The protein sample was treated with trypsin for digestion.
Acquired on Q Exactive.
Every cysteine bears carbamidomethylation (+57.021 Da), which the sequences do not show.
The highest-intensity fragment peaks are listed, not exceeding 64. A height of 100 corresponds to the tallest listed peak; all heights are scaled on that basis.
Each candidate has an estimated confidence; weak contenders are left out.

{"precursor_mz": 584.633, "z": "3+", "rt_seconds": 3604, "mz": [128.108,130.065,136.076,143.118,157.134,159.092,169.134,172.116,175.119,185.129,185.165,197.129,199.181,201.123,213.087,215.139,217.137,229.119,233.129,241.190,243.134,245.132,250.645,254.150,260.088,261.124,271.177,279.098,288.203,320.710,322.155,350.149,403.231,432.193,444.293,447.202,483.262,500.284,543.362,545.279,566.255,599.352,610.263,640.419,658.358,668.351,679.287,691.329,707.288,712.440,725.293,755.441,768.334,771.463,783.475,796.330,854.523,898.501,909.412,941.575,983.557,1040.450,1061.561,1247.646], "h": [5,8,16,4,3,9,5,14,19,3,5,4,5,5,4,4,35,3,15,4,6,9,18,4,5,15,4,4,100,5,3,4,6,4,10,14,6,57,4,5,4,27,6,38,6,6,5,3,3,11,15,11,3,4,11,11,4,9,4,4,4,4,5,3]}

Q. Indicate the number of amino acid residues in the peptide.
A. 14 amino acid residues.

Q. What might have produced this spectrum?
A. MLPYWYDAIVPDLR (almost certain, 99%)

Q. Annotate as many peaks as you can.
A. y(1) (175.119) | y(2) (288.203) | y(3) (403.231) | y(4) (500.284) | y(4)^2 (250.645) | y(5) (599.352) | y(6) (712.440) | y(7) (783.475) | y(8) (898.501) | y(9) (1061.561) | y(10) (1247.646) | b(2) (245.132) | b(5) (691.329) | b(8) (1040.450) | y(2)-17 (271.177) | y(4)-17 (483.262) | a(2) (217.137) | internal AI-28 (157.134) | internal VP-28 (169.134) | internal AI (185.129) | internal VP (197.129) | internal DL-28 (201.123) | internal PD (213.087) | internal DL (229.119) | internal PY-28 (233.129) | internal PY (261.124) | internal YD (279.098) | internal YW-28 (322.155) | internal YW (350.149) | internal PYW (447.202) | internal PYWY (610.263) | internal PYWYD (725.293) | internal PYWYDA (796.330) | imm(Y) (136.076) | imm(W) (159.092)

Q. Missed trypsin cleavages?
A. The peptide contains none.

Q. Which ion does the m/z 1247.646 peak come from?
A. m/z 1247.646 = y(10); the last 10 residues (WYDAIVPDLR), charge 1+.

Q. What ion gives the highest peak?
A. m/z 288.203 is identified as y(2), representing the last 2 residues (LR), charge 1+.